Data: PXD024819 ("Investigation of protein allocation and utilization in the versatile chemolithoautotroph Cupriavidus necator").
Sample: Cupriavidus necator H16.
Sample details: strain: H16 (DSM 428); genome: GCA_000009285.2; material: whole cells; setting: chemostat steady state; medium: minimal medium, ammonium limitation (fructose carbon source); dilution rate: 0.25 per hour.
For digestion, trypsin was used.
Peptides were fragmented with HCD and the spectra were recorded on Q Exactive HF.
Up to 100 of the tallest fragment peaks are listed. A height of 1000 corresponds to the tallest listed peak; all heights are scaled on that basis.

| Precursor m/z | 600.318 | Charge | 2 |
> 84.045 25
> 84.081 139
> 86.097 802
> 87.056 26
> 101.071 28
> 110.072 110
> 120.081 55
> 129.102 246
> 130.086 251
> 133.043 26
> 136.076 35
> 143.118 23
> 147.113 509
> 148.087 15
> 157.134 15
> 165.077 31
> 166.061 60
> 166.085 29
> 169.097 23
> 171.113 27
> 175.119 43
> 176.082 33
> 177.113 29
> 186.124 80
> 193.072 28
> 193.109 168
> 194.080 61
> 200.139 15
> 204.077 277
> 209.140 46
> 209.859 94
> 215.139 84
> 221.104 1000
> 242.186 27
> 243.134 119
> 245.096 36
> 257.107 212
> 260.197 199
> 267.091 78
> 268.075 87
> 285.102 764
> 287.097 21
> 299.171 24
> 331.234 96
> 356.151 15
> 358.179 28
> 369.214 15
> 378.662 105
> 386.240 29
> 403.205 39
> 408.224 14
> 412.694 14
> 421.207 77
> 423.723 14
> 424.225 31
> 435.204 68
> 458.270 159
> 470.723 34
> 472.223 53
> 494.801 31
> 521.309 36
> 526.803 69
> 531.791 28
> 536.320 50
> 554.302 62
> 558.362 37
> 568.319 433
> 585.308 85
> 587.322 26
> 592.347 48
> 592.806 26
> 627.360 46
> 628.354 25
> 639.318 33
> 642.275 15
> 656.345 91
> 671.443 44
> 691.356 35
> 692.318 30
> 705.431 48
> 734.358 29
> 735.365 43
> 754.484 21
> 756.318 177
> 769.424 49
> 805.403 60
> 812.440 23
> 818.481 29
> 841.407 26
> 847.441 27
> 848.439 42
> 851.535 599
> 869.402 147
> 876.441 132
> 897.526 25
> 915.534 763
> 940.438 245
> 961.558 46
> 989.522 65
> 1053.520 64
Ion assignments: y1 +K at 147.113; y2 +I at 260.197; y3 +A at 331.234; y5 +NI at 558.362; y6 +L at 671.443; y7 +M(ox) at 818.481; y8 +P at 915.534; y8²⁺ at 458.270; y9²⁺ +H at 526.803; b2 +M(ox)H at 285.102; b5 +PM(ox)L at 642.275; b6 +N at 756.318; b6²⁺ at 378.662; b7 +I at 869.402; b7²⁺ at 435.204; b8 +A at 940.438; b8²⁺ at 470.723; b9 +I at 1053.520; y1-H2O at 129.102; y1-NH3 at 130.086; y2-H2O at 242.186; y7-CH4SO at 754.484; y8-CH4SO at 851.535; y9-CH4SO²⁺ at 494.801; b2-CH4SO at 221.104; b2-H2O at 267.091; b6-CH4SO at 692.318; b7-CH4SO at 805.403; b8-CH4SO at 876.441; b9-CH4SO at 989.522; a2 at 257.107; a7 at 841.407; parent-CH4SO²⁺ at 568.319; internal PM(ox) at 245.096; internal NIA at 299.171; internal PM(ox)L at 358.179; internal PM(ox)LN at 472.223; internal PM(ox)LNI at 585.308; internal PM(ox)LNIA at 656.345; imm. K-NH3 at 84.081; imm. L/I at 86.097; imm. N at 87.056; imm. H at 110.072
Best candidate: M(ox)HPM(ox)LNIAIK, confident
PTMs: oxidation on M1 and oxidation on M4; Formula: C52H90N14O14S2; Explained intensity: 76%; Bond coverage: 9 of 9; Measured neutral mass: 1198.621 Da; Order taken from the database: none